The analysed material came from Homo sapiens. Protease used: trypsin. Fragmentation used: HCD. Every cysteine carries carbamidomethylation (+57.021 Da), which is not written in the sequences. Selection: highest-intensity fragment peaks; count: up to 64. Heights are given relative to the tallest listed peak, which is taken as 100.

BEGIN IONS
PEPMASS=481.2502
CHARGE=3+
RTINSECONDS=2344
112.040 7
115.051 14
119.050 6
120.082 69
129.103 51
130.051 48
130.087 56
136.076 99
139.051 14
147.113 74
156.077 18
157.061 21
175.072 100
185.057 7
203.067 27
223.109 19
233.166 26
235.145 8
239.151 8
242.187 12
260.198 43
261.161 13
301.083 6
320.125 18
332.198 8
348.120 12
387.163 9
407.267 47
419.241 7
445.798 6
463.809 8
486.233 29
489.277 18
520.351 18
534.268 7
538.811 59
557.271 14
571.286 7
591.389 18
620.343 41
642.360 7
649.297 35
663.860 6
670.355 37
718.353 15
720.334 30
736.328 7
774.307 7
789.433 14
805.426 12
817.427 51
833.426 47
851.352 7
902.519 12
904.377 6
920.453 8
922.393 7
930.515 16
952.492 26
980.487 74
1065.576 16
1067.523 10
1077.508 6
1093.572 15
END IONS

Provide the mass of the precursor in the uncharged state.
Computed: 1440.729 Da. Method: (m/z − 1.00728) × 3.

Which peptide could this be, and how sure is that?
N[Deamidated]SYVRDDAIFIK, probability 99%

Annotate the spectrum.
120.082	F immonium
129.103	y1-H2O+
130.087	y1-NH3+
136.076	Y immonium
147.113	y1+
175.072	a2+
185.057	b2-H2O+
203.067	b2+
233.166	int(IF-CO)
242.187	y2-H2O+
260.198	y2+
261.161	int(IF)
332.198	int(AIF)
348.120	b3-H2O+
387.163	int(RDD)
407.267	y3+
419.241	int(YVR)
486.233	int(VRDD)
489.277	y8++
520.351	y4+
534.268	int(YVRD)
538.811	y9++
591.389	y5+
620.343	y10++
663.860	y11++
736.328	b6+
851.352	b7+
904.377	b8-H2O+
922.393	b8+